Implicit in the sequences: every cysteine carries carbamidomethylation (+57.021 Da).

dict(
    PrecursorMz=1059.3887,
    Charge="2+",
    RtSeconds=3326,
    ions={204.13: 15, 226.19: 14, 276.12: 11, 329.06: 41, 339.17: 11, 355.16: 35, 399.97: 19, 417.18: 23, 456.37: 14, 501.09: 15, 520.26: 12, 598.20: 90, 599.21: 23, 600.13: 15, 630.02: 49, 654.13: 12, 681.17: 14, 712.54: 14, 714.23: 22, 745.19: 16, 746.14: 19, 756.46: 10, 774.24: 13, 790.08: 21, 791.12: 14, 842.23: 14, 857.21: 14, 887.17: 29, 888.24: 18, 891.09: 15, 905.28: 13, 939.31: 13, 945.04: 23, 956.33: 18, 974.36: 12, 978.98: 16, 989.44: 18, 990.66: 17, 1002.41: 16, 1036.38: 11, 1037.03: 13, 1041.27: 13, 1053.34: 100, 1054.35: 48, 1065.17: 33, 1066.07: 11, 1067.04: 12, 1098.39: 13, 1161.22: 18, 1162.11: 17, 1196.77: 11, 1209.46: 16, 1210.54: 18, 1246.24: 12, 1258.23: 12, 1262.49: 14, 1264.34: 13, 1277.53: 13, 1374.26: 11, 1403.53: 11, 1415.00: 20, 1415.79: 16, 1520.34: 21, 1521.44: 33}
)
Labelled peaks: 329.06 = y2, 399.97 = y3, 598.20 = y5, 745.19 = y6, 956.33 = y8, 1053.34 = y9, 276.12 = b2, 630.02 = b5, 790.08 = b6, 905.28 = b7, 1065.17 = b8, 1520.34 = b12, 842.23 = y7-NH3, 939.31 = y8-NH3, 1036.38 = y9-NH3, 355.16 = b3-H2O, 887.17 = b7-H2O, 501.09 = y4 or b4, 599.21 = y5 13C, 1054.35 = y9 13C, 1066.07 = b8 13C
Potential peptides:
#1 DCPQECDCPPNFPTAM(ox)Y, probability 0.98
Modifications: oxidation on M16
Calculated monoisotopic mass: 2116.7635 Da
Error: -0.3 ppm
Explained intensity: 49%
Stretches of unproven order: D1-C2, P3-E5, P10-N11, P13-T14, M16-Y17

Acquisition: Biological source: Sus scrofa domesticus. The sample: material: articular cartilage explant; medium: SILAC DMEM with 10% dialyzed FBS, heavy arginine and lysine. Proteins were proteolysed with trypsin. Spectra were recorded on Orbitrap Fusion Lumos using HCD fragmentation. Fragment masses are of low resolution, good to about 0.5 m/z.